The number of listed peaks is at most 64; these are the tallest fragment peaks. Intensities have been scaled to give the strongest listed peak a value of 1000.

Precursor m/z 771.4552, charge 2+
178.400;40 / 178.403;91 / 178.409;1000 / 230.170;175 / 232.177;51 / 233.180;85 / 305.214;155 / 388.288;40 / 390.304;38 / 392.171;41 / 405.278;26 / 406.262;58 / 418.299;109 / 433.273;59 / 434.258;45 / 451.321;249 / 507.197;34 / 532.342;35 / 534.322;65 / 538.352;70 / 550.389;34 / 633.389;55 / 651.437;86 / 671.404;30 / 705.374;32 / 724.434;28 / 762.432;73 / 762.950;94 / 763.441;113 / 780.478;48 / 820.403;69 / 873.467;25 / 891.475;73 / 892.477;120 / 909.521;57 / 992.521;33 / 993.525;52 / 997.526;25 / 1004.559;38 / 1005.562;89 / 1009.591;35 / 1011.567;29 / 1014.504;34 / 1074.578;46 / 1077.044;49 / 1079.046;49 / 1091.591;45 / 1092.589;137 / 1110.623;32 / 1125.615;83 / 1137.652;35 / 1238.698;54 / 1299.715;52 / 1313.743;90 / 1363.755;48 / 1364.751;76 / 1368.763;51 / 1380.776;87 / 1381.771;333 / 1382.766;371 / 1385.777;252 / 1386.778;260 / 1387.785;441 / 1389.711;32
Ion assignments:
mz,ion
451.32,y1 +K(+304.21)
538.35,y2 +S
651.44,y3 +L
780.48,y4 +E
909.52,y5 +E
406.26,b1 +(+304.21)-T
534.32,b2 +Q
633.39,b3 +V
762.43,b4 +E
891.48,b5 +E
1004.56,b6 +L
1091.59,b7 +S
873.47,b5-H2O
305.21,tag ion
Peptide: (+304.21)-TQVEELSK(+304.21)
Certainty: fairly confident
Competing matches: (+304.21)-LNTEETVK(+304.21) (doubtful)
Elemental formula: C55[13C]14H118N12[15N]4O22
Calculated monoisotopic mass: 1540.8958 Da
Bond coverage: 7 of 7
Source protein: Angiogenic factor with G patch and FHA domains 1 (AGGF1, Q8N302)
Organism: Homo sapiens
Order taken from the database: none

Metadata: Origin (species): Homo sapiens. Recorded for this sample: strain: HCT116; material: cell lysate; extract: soluble fraction after 48-58 °C heat gradient; multiplexed treatments: water control, O-acetyl-ADP-ribose, ADP-ribose, nicotinamide, NAD, AMP (1 mM each). Enzyme: trypsin. Run on Orbitrap Fusion Lumos, fragmented with HCD.